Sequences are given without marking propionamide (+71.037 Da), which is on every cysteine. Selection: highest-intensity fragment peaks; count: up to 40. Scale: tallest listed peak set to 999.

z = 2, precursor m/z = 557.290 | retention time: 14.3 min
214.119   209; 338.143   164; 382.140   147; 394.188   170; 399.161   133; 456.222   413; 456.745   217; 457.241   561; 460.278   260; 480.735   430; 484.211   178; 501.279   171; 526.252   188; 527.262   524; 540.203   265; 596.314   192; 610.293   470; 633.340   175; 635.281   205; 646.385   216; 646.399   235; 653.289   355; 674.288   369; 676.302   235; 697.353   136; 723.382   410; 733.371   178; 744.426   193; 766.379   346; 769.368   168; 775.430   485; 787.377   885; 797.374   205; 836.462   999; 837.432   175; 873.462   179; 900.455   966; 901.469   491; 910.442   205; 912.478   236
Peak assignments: 456.222 y4, 527.262 y5 +A, 674.288 y6 +M[Oxidation], 787.377 y7 +L, 394.188 y7^2, 900.455 y8 +I, 214.119 b2 +NV, 910.442 b8, 610.293 y6-CH4SO, 723.382 y7-CH4SO, 769.368 y7-H2O, 836.462 y8-CH4SO
Peptide: NVILM[Oxidation]AHDGK [almost certain]
PTMs: oxidation on M5
Formula: C47H80N14O15S
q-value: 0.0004
Source protein: WD repeat-containing protein 7 (WDR7, Q9Y4E6)
Position in protein: 1475-1484
Taxon: Homo sapiens
Measured neutral mass: 1112.565 Da
Order not shown by the fragments: N1-V2, H7-D8, G9-K10

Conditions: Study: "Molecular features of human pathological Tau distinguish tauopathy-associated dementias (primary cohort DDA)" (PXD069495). The sample material stems from Homo sapiens. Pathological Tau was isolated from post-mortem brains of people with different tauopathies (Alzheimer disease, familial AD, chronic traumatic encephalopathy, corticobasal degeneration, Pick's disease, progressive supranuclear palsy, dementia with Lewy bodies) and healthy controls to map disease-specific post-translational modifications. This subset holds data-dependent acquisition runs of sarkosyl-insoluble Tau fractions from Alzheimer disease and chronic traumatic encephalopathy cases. Sample details: material: cerebral cortex; clinical group: chronic traumatic encephalopathy; extract: sarkosyl-insoluble fraction. Cleavage enzyme: trypsin. Mass spectrometer used: timsTOF Pro.